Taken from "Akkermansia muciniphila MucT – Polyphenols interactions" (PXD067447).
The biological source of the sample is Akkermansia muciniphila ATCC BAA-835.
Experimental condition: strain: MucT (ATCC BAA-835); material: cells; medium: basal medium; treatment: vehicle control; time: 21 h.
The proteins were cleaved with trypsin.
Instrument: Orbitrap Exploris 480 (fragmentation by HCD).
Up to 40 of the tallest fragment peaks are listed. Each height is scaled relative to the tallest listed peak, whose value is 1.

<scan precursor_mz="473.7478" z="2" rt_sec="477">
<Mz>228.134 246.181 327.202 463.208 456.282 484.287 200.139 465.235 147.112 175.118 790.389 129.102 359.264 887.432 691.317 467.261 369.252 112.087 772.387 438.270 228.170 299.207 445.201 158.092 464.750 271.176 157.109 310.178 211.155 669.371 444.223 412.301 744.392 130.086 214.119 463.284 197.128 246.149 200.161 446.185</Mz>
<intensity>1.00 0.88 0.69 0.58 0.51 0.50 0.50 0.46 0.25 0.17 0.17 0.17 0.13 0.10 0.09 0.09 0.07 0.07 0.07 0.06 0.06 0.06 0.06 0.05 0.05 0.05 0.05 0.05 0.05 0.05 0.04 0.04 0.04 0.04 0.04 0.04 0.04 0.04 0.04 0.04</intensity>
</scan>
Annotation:
y1	175.12
y4	463.21
y6	691.32
y7	790.39
b4	484.29
b6	669.37
b7	772.39
y1-H2O	157.11
y1-NH3	158.09
y4-NH3	446.19
b4-NH3	467.26
precursor-H2O 2+	464.75
precursor-NH3 2+	465.24
immonium R-NH3	112.09
Best match: RVIDQGCR (near certain, 99%)
PTMs: none; Calculated mass: 945.4814 Da; Share of listed intensity explained: 33%; Backbone bonds with an ion: 5 of 7; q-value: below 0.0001; Source protein: 3-isopropylmalate dehydrogenase (leuB, B2UQ84); Protein positions: 335-342; Protein's organism: Akkermansia muciniphila; Order not fixed by the main ion series: I3-D4, Q5-G6